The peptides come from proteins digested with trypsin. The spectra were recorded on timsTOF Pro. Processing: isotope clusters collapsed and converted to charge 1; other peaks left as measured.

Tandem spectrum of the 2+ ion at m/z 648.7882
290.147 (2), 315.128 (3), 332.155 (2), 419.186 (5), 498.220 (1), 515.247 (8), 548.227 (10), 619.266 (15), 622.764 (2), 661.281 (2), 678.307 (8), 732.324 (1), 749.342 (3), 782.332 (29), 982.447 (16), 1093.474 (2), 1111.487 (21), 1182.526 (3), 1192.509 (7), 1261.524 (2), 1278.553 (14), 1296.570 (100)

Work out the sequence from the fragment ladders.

The precursor, m/z 648.7882 with charge state 2+, has neutral mass 1295.562 Da.

The y ladder begins at 19.018 (water plus a proton) and is read from the C-terminus:
y2 290.147: +271.129 = a gap (could be D + R, in either order)
y3 419.186: +129.039 = E
y4 548.227: +129.041 = E
y5 619.266: +71.039 = A
y6 782.332: +163.066 = Y
y 982.447: +200.115 = a gap (could be L/I + S, or T + V, in either order)
y 1111.487: +129.040 = E
y 1182.526: +71.039 = A
From the last y ion up to MH+: 114.04 = N

The b ions, taken from the N-terminus, build up from a proton (1.007):
b 315.128: +314.121 = a gap (could be Q + W, in either order)
b 515.247: +200.119 = a gap (could be L/I + S, or T + V, in either order)
b 678.307: +163.060 = Y
b 749.342: +71.035 = A

So far the sequence reads NAE{200.119}YAEE{271.129}, with masses in place of the unread parts.

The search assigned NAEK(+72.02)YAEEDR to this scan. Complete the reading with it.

200.119 Da is K(+72.02), whose residues add up to 200.116.
271.129 Da is DR, whose residues add up to 271.128.
Its calculated mass is 1295.563 Da, and the precursor gives 1295.562.

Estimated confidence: fairly confident
What each peak is:
* 290.147 = y2
* 315.128 = b3
* 419.186 = y3
* 498.220 = b4-NH3
* 515.247 = b4
* 548.227 = y4
* 619.266 = y5
* 661.281 = b5-NH3
* 678.307 = b5
* 732.324 = b6-NH3
* 749.342 = b6
* 782.332 = y6
* 982.447 = y7
* 1093.474 = y8-H2O
* 1111.487 = y8
* 1182.526 = y9
* 1296.570 = precursor